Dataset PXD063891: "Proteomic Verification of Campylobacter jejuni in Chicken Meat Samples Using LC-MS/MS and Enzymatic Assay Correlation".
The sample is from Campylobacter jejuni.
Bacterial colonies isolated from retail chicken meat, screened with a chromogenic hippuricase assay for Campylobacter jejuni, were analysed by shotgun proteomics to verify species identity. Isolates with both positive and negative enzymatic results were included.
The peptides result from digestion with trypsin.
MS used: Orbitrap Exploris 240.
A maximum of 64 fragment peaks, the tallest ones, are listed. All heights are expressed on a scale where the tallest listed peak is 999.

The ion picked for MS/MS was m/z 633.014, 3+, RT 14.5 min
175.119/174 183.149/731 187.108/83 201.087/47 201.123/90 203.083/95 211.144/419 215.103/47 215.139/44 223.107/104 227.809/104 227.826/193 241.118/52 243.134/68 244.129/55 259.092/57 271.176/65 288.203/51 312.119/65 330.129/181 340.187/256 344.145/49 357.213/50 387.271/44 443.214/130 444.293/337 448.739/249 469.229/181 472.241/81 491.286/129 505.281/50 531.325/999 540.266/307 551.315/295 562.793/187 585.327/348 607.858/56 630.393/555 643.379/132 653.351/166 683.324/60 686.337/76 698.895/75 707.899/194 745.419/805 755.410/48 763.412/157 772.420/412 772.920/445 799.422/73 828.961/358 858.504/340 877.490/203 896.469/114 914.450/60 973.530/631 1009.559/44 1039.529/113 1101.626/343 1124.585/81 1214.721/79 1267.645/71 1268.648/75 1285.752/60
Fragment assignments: 175.119 (y1), 183.149 (internal PL-CO), 187.108 (internal VS), 201.087 (internal EA), 211.144 (internal PL), 215.103 (internal DV), 215.139 (internal LE-CO), 223.107 (b2-H2O), 241.118 (b2), 243.134 (internal LE), 244.129 (internal KD), 259.092 (internal EE), 271.176 (y2-NH3), 288.203 (y2), 312.119 (internal EEA-H2O), 330.129 (internal EEA), 340.187 (internal PLE), 344.145 (internal DID), 357.213 (internal IKD), 387.271 (y3), 443.214 (internal LEEA), 444.293 (y4), 469.229 (internal PLEE), 472.241 (internal KDID), 531.325 (y5), 540.266 (internal PLEEA), 551.315 (y10^2), 585.327 (y16^3), 607.858 (y11^2), 630.393 (y6), 643.379 (y12^2), 653.351 (internal PLEEAI), 683.324 (b6), 698.895 (y13-H2O^2), 707.899 (y13^2), 745.419 (y7), 763.412 (y14-H2O^2), 772.420 (y14^2), 772.920 (y14^2+i), 828.961 (y15^2), 858.504 (y8), 877.490 (y16^2), 973.530 (y9), 1039.529 (b9), 1101.626 (y10), 1214.721 (y11), 1267.645 (b11), 1268.648 (b11+i), 1285.752 (y12)
Potential peptides:
* [+42.0106]-TPLEEAIKDIDVSGVLR	likely
* [+42.0106]-TPIEEAIKDIDVSGVLR	long shot
I/L variants: identical fragment masses.